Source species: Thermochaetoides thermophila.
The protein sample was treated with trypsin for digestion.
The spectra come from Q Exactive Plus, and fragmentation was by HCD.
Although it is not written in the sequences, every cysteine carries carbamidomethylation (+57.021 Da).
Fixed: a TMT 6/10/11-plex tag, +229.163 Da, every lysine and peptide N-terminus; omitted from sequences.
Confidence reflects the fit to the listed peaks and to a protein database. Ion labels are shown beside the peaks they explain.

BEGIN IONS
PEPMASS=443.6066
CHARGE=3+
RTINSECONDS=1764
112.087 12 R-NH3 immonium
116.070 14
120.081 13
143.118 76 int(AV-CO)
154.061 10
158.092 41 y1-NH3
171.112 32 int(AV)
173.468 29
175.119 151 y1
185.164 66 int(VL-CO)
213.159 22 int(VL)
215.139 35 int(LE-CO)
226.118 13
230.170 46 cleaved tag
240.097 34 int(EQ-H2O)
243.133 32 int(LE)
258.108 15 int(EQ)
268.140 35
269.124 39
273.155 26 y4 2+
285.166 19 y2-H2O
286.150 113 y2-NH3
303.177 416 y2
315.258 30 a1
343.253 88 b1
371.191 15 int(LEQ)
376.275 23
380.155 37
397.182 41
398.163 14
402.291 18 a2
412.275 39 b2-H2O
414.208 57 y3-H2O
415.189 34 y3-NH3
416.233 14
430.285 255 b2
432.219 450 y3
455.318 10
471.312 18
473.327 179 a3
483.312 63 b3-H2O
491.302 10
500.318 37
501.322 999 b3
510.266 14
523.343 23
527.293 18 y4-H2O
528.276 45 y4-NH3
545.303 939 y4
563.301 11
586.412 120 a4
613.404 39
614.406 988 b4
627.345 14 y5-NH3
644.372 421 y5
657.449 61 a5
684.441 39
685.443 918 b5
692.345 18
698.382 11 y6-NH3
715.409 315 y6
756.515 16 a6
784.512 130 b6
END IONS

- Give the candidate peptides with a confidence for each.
  - LSALAVLEQR 0.99

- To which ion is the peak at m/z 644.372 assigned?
  The ion observed at m/z 644.372 is y5. It represents the last 5 residues (VLEQR), charge 1+.

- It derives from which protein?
  Probable electron transfer flavoprotein subunit alpha (CTHT_0034170, G0S648, Chaetomium thermophilum), residues 37 to 46.

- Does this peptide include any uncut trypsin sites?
  No, none.